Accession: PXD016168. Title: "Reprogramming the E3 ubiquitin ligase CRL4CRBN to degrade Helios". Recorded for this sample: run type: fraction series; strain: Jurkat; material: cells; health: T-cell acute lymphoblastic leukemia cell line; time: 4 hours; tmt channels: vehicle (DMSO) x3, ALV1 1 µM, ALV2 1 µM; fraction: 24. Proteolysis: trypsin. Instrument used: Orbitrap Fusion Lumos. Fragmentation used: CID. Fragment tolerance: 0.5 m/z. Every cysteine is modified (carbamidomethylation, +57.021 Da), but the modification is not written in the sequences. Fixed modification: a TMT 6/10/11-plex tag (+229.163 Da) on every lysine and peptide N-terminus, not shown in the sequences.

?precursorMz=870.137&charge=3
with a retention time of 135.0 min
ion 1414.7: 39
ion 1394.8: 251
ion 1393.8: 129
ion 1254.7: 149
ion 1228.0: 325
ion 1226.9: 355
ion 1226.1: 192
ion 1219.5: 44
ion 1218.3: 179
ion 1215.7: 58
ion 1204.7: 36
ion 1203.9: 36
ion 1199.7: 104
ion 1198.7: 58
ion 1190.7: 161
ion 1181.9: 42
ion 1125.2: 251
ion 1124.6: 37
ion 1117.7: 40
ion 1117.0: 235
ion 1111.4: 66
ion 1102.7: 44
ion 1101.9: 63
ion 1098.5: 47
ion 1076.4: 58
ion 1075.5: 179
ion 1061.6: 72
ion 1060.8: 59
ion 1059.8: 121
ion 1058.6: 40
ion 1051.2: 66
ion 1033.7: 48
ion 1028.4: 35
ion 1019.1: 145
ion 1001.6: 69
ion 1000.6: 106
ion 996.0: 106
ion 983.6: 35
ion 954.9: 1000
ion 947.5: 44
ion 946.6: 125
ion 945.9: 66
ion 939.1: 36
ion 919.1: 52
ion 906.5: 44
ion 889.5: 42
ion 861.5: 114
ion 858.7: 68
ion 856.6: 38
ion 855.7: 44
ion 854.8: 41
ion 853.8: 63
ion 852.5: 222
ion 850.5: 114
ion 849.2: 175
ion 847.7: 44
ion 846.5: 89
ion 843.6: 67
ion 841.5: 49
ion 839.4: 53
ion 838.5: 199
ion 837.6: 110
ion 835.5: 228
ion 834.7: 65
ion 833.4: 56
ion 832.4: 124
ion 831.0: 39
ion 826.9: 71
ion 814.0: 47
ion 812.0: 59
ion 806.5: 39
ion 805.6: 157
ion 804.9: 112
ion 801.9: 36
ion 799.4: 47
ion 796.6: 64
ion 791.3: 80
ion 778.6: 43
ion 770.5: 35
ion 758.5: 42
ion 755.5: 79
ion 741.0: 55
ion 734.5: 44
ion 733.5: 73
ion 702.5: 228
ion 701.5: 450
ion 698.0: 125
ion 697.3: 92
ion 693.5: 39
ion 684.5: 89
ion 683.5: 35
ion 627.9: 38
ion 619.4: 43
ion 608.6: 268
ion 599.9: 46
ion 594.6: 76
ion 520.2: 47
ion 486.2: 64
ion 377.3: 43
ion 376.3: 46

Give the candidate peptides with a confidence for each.
1. FNQNVNLRPPAQPSDQLVWR: 0.99

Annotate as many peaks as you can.
608.6 (b8++), 619.4 (b3), 683.5 (y5-H2O), 684.5 (y5-NH3), 697.3 (y12++), 701.5 (y5), 702.5 (y5 isotope), 733.5 (b4), 734.5 (b4 isotope), 741.0 (b11++), 799.4 (y6-NH3), 804.9 (b12++), 946.6 (b6), 947.5 (b6 isotope), 954.9 (b15++), 983.6 (y8-NH3), 996.0 (y17++), 1000.6 (y8), 1001.6 (y8 isotope), 1059.8 (y18++), 1075.5 (b17++), 1117.0 (y19++), 1198.7 (b8-NH3), 1199.7 (y10), 1215.7 (b8), 1393.8 (y12)

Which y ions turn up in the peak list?
y5, y8, y10, y12, y17, y18 and y19.

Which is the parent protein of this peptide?
85/88 kDa calcium-independent phospholipase A2 (PLA2G6, O60733), residues 613 to 632.

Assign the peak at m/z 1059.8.
The identity of the m/z 1059.8 peak is y18++: the last 18 residues (QNVNLRPPAQPSDQLVWR), charge 2+.

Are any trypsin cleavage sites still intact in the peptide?
None.